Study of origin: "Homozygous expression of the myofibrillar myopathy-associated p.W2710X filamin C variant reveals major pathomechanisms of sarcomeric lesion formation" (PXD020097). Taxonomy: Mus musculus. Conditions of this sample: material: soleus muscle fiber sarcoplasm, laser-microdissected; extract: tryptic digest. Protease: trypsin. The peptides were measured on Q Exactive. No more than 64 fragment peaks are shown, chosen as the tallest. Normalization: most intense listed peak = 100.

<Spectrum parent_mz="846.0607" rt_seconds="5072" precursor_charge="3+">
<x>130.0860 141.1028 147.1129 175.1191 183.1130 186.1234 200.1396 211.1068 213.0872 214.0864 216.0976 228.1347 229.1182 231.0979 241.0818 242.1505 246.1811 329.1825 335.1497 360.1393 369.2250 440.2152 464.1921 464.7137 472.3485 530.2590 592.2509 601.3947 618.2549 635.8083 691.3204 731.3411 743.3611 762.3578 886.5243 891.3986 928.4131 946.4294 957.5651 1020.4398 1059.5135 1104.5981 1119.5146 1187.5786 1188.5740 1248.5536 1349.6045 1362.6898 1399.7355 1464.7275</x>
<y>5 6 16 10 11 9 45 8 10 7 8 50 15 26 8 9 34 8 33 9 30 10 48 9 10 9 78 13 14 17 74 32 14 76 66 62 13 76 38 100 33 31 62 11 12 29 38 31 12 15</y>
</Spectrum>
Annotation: 175.1191 y1, 335.1497 y2, 464.1921 y3, 592.2509 y4, 691.3204 y5, 762.3578 y6, 891.3986 y7, 1020.4398 y8, 1119.5146 y9, 1248.5536 y10, 1349.6045 y11, 186.1234 b1, 618.2549 b5, 731.3411 b6, 946.4294 b8, 1059.5135 b9, 530.2590 b9++, 1187.5786 b10, 928.4131 b8-H2O, 464.7137 b8-H2O++, 635.8083 b11-H2O++, 200.1396 int(VQ-CO), 213.0872 int(TE-H2O), 216.0976 int(SQ), 228.1347 int(VQ), 229.1182 int(DL), 231.0979 int(TE), 242.1505 int(QL), 329.1825 int(LSQ), 1188.5740 b10 isotope
Sequence: [+57.0215]-KMDADLSQLQTEVEEAVQEC[+57.0215]R
How sure: likely, 75%
Other candidates: K[+57.0215]MDADLSQLQTEVEEAVQEC[+57.0215]R [unlikely, 10%]
Measured neutral mass: 2535.160 Da